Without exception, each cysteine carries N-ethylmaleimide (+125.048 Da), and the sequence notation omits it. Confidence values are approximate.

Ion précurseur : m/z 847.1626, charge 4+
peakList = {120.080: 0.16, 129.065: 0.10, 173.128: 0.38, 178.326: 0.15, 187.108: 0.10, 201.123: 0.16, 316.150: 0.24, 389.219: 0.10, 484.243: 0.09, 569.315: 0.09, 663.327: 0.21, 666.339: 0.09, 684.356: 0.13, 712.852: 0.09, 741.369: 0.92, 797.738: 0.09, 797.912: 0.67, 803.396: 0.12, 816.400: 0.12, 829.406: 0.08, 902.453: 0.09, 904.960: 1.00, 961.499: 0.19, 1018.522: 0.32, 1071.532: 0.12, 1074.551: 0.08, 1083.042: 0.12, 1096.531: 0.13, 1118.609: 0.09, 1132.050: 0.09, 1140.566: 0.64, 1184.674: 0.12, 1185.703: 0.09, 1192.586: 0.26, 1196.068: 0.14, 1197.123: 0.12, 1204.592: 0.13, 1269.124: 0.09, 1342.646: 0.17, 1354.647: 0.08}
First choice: TVDVSSIFEQDENIDVIGVTQGHGFEGVTHR - 99%
Mods: none
Molecular formula: C146H225N41O52
Precursor mass error: -0.3 ppm
Cleavages seen: 17 of 30
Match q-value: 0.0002
Observed mass: 3384.621 Da
Fragment assignments: [(120.080, "immonium F"), (173.128, "a2+"), (187.108, "VS internal"), (201.123, "b2+"), (316.150, "b3+"), (484.243, "b5-H2O+"), (569.315, "y5+"), (663.327, "y12++"), (684.356, "b7-H2O+"), (712.852, "y13++"), (741.369, "y14++"), (797.912, "y15++"), (803.396, "y22+++"), (902.453, "y8+"), (904.960, "y17++"), (961.499, "y18++"), (1018.522, "y19++"), (1083.042, "y20++"), (1096.531, "y10+"), (1132.050, "y21-NH3++"), (1140.566, "y21++"), (1196.068, "y22-NH3++"), (1204.592, "y22++"), (1269.124, "y23++"), (1342.646, "y24++")]

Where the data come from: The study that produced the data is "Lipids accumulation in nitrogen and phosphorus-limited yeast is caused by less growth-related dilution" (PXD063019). Species listed for the study: Yarrowia lipolytica and Rhodotorula toruloides. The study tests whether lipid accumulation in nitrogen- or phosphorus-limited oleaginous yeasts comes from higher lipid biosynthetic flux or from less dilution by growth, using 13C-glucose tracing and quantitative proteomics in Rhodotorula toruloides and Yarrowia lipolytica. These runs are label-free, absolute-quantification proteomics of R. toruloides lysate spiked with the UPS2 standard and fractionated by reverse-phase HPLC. The sample: strain: IFO0880; material: cells; method: label-free data-dependent acquisition, Orbitrap Fusion Lumos. enzyme=trypsin. Fragmentation type: HCD.